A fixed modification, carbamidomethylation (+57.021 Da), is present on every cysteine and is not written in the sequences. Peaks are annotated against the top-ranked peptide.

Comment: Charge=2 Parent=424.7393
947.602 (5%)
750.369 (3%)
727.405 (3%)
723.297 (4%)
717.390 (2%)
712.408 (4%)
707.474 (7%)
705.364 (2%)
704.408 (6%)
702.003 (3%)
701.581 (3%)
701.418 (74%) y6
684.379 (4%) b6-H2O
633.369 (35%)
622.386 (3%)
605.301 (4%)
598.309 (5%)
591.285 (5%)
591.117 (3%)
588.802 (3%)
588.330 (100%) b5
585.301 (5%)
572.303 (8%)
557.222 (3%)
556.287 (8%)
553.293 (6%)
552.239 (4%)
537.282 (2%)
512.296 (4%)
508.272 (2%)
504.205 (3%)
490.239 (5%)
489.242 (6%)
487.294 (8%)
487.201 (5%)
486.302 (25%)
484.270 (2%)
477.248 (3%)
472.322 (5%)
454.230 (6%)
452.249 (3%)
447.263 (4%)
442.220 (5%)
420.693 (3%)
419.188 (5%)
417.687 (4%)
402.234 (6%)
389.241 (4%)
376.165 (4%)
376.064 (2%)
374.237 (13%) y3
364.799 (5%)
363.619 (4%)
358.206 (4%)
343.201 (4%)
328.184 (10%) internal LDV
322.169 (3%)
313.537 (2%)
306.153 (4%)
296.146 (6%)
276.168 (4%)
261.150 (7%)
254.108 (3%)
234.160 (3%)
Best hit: FLDVLNK
Confidence: 75%

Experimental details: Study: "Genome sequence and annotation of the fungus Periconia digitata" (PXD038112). The sample derives from Periconia digitata. Experimental condition: strain: Y3 (CNCM I-4278); material: mycelium. The digestion used trypsin. Spectrometer: timsTOF Pro.